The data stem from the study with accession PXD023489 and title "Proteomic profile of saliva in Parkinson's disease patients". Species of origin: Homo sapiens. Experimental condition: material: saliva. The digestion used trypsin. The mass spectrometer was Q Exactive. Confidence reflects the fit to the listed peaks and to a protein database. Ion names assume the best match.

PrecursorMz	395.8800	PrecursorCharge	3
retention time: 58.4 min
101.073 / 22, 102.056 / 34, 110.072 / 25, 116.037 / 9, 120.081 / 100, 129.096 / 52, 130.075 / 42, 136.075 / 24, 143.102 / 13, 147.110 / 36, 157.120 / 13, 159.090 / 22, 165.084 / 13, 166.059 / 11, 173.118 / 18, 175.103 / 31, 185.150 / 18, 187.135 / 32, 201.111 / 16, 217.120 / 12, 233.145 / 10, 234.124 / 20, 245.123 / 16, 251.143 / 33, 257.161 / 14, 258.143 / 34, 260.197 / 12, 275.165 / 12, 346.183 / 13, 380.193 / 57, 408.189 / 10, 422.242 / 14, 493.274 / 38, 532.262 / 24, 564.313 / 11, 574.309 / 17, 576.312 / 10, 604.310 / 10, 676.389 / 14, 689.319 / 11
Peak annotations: [(120.08, "F immonium"), (380.19, "b3"), (493.27, "b4"), (147.11, "y1"), (102.06, "E immonium"), (258.14, "y2-NH3"), (110.07, "H immonium"), (257.16, "y2-H2O"), (422.24, "y3"), (564.31, "b5"), (604.31, "y5-H2O")]
Suggested sequence: IHELAEAFQK (prob. 99%)
PTMs: none | Elemental formula: C54H84N14O16 | Precursor error: -0.7 ppm | Matched intensity: 40% | Bond coverage: 5 of 9 | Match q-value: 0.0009 | Source protein: Chitinase-3-like protein 2 (CHI3L2, Q15782) | Protein positions: 159-168 | Taxon: Homo sapiens | Specificity: one end was not made by the enzyme